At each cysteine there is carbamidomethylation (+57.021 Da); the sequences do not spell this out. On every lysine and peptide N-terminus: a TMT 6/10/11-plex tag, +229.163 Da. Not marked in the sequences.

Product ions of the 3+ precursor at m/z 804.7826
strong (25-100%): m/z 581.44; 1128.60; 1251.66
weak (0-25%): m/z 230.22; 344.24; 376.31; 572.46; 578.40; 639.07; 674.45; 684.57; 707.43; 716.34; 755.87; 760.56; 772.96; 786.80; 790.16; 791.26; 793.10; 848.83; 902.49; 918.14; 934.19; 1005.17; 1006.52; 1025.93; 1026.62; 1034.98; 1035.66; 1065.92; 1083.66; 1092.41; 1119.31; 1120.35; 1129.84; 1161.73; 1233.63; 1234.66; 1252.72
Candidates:
- NW[Oxidation]GLSVYADKPETTK, 90%
PTMs: oxidation on W2; Calculated mass: 2411.3305 Da; Precursor error: -1.9 ppm; Explained intensity: 55%; Bonds covered: 10 of 14; Source protein: Alpha-1-acid glycoprotein 1 (ORM1, P02763); Residues the ladder does not order: G3-L4, S5-V6, K10-P11
Peak annotations:
mz,ion
376.31,y1
578.40,y3
707.43,y4
1161.73,y6
581.44,y6++
639.07,y7++
674.45,y8++
755.87,y9++
934.19,y13++
1034.98,y14++
344.24,b1
716.34,b4
902.49,b6
1251.66,b9
918.14,b12++
1233.63,b9-H2O
1234.66,b9-NH3
1252.72,b9 isotope

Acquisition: The sample analysed here came from Homo sapiens. Recorded for this sample: material: bronchoalveolar lavage fluid supernatant; mixed groups: active TB pretreatment and end of treatment in one TMT set; extract: albumin and IgG depleted, C18 StageTip fractionated peptides; fraction: fraction 6. The protein sample was treated with trypsin for digestion. Fragmentation was carried out by CID, with Orbitrap Fusion Lumos as the instrument. Low-resolution MS/MS; allow 0.5 m/z on fragment masses.